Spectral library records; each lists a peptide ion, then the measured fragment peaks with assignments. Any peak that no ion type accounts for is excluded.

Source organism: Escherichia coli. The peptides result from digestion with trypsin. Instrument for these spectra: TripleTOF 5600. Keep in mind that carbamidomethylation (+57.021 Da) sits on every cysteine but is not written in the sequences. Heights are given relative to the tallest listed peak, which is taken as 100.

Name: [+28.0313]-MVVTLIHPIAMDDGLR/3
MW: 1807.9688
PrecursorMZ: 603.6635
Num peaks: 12
86.0972 36 immonium L/I
300.1924 27 internal VVT
345.2223 36 y3+
358.2212 27 b3+
460.2587 24 y4+
494.2596 24 y9++
572.3418 48 b5+
726.3843 27 y13++
775.9194 36 y14++
825.4603 36 y15++
987.4914 100 y9+
1124.5541 24 y10+
How sure: 90%

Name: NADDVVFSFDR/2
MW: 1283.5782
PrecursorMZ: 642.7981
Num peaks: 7
416.1470 38 b4+
671.3091 67 y5+
770.3879 85 y6+
869.4435 38 y7+
984.4931 28 y8+
1081.4749 19 y9-H2O+
1099.4982 100 y9+
How sure: 99%

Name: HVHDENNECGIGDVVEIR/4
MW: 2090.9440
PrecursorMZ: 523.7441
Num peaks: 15
288.2031 72 y2+
356.1775 17 b3-H2O+
417.2451 61 y3+
488.1979 22 b8++
489.2158 17 b4+
516.3189 100 y4+
568.2242 28 b9++
596.7175 44 b10++
615.3920 54 y5+
732.3015 17 b6+
739.2908 61 b13++
787.4199 66 y7+
902.8794 11 b16++
1305.5173 55 b11+
1576.6403 17 b14+
How sure: 99%